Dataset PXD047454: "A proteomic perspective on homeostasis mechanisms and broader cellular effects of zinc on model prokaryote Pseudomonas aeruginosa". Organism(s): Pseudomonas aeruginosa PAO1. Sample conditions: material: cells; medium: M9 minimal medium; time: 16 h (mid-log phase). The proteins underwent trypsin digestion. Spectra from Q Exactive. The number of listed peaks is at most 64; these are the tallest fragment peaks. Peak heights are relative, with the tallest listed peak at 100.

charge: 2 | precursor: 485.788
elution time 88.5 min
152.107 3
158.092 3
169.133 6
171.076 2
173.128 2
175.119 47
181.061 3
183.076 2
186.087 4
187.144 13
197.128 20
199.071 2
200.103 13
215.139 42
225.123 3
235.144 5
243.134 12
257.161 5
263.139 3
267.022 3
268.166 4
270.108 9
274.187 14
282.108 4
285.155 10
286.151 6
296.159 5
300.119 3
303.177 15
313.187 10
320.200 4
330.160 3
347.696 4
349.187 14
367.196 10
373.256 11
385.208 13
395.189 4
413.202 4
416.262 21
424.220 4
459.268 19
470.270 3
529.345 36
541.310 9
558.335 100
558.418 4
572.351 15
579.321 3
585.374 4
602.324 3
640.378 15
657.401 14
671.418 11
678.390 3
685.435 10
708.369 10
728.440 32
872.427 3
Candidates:
- ELAQLIQR 0.99
Formula: C42H75N13O13; Matched intensity: 40%; Cleavages seen: 6 of 7; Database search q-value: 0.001; Source protein: Ribosome-binding factor A (rbfA, Q9HV56); Location: 18-25; Taxon: Pseudomonas aeruginosa; Precursor neutral mass: 969.561 Da; Order not shown by the fragments: E1-L2
Explained peaks: y1 = 175.119, y2 = 303.177, y3 = 416.262, y4 = 529.345, y5 = 657.401, y6 = 728.440, b2 = 243.134, y1-17 = 158.092, y2-17 = 286.151, y5-17 = 640.378, b2-18 = 225.123, b3-18 = 296.159, b4-18 = 424.220, a2 = 215.139, internal LAQ = 313.187